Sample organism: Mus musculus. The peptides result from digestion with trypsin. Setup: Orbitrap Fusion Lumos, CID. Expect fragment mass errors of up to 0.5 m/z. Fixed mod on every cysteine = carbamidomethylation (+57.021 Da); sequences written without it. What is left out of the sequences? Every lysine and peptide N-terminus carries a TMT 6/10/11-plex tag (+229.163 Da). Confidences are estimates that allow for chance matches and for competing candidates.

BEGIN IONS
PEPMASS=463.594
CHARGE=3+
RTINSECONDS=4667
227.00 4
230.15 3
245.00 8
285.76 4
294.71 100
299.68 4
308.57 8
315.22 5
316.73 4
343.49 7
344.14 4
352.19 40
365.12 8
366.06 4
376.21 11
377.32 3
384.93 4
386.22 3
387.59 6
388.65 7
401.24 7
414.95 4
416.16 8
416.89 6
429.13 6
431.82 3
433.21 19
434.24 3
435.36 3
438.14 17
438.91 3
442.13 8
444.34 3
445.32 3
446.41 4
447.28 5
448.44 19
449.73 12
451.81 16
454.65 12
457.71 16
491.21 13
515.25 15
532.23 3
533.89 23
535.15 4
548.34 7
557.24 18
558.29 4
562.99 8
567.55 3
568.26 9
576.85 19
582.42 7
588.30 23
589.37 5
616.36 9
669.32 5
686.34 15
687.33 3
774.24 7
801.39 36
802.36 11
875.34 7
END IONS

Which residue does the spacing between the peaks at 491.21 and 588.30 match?
Taking the difference yields 97.09, in agreement with proline (P), residue mass 97.05.

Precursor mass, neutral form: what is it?
The m/z less the proton mass (1.00728), all multiplied by 3, is 1387.760 Da.

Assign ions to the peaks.
376.21,y1 +K
491.21,y2 +D
588.30,y3 +P
294.71,y3 2+
352.19,y4 2+ +D
557.24,b3 +DIV
686.34,b4 +E
801.39,b5 +D
449.73,b6 2+ +P
377.32,y1 iso1
558.29,b3 iso1
589.37,y3 iso1
687.33,b4 iso1
802.36,b5 iso1

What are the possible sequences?
#1 DIVEDPDK 95%

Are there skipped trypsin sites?
No.

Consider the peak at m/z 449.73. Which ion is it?
m/z 449.73: b6 2+, the first 6 residues (DIVEDP), charge 2+.

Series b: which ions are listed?
b3, b4, b5 and b6.

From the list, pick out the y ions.
y1, y2, y3 and y4.